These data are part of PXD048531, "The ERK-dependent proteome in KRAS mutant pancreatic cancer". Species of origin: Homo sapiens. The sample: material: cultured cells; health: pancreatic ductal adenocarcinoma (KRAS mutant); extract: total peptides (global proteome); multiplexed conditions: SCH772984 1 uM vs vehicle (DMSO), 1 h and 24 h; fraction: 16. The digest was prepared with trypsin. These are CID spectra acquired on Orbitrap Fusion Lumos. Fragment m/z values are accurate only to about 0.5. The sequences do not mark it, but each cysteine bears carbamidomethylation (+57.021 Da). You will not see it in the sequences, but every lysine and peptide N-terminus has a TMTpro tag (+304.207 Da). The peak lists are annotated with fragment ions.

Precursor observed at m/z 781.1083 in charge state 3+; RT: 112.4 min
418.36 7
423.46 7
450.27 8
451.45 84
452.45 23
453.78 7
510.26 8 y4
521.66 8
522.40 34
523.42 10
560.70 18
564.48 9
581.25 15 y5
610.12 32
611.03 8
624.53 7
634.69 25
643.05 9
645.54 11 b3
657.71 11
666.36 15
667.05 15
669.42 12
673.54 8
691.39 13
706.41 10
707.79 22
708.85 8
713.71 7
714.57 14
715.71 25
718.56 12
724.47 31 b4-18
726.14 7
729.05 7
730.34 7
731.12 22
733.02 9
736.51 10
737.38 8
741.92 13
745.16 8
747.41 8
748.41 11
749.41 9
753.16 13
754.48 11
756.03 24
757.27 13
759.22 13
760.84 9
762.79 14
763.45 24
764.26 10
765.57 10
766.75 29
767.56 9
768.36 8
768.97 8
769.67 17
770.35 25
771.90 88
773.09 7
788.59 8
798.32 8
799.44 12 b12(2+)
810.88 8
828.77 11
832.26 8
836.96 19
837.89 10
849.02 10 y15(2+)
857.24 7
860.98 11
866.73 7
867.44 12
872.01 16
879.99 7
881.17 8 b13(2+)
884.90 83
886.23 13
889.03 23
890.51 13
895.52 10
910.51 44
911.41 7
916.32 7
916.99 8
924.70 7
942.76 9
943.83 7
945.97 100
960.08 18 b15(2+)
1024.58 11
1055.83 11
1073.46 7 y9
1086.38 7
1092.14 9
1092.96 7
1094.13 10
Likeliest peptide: NLLPATLQLIDTYASFTR
Confidence in the match: strong
Modified residues: only the fixed ones
Elemental formula: C101[13C]7H174N24[15N]2O31
Calculated monoisotopic mass: 2340.3014 Da
Intensity explained: 8%
Organism: Homo sapiens
Neutral mass: 2340.303 Da
Order not fixed by the main ion series: N1-L3, P4-L9, I10-T12, F16-R18